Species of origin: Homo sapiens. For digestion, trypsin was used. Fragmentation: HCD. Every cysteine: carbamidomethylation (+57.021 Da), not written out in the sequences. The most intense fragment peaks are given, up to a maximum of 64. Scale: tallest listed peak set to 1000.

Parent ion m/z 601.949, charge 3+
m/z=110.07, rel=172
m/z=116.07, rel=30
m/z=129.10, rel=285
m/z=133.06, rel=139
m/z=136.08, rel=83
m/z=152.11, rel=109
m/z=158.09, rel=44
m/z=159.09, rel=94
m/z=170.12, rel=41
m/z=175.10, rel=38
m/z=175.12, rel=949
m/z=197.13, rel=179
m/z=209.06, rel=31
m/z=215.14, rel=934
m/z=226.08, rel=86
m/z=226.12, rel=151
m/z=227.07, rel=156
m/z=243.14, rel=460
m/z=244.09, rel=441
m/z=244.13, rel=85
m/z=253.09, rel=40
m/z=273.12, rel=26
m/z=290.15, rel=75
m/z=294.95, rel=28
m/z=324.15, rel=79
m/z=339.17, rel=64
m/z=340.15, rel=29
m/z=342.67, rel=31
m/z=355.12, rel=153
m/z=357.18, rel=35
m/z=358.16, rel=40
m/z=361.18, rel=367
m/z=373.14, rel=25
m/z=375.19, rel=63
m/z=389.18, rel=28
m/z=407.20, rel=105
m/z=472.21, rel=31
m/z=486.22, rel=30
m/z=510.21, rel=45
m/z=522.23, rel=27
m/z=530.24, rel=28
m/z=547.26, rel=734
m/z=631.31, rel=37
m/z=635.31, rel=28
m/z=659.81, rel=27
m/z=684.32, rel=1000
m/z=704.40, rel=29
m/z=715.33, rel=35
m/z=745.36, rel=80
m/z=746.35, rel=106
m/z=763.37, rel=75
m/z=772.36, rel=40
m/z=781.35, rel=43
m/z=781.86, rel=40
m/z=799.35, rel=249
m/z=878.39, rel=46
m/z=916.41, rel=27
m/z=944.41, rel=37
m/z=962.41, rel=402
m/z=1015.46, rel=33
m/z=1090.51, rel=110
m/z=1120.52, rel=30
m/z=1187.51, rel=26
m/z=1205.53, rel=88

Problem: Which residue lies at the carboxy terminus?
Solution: Arginine, R.

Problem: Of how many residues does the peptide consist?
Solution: 14 residues long.

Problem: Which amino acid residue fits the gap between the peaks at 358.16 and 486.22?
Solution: The residue matching the gap of 128.06 is glutamine (Q), residue mass 128.06.

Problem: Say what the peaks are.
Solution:
H immonium	110.07
Y immonium	136.08
y1-NH3	158.09
W immonium	159.09
y1	175.12
a2	215.14
b2	243.14
internal DQ	244.09
internal DH	253.09
y2-NH3	273.12
y2	290.15
internal HW	324.15
b3-H2O	340.15
y5²⁺	342.67
internal EDQ-H2O	355.12
internal DQL	357.18
b3	358.16
y3	361.18
internal EDQ	373.14
internal DKY	407.20
b4	486.22
internal DHWA	510.21
y4-NH3	530.24
y4	547.26
y10²⁺	659.81
y5	684.32
y11-NH3²⁺	715.33
y12-H2O²⁺	772.36
y6	799.35
y7-H2O	944.41
y7	962.41
y8	1090.51
b9	1120.52
y9	1205.53

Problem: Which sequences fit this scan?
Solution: LEDQLDKYDHWADR (99%)

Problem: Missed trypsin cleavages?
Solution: Yes, 1: after K7.

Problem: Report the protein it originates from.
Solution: Twinkle mtDNA helicase (TWNK, Q96RR1), residues 464 to 477.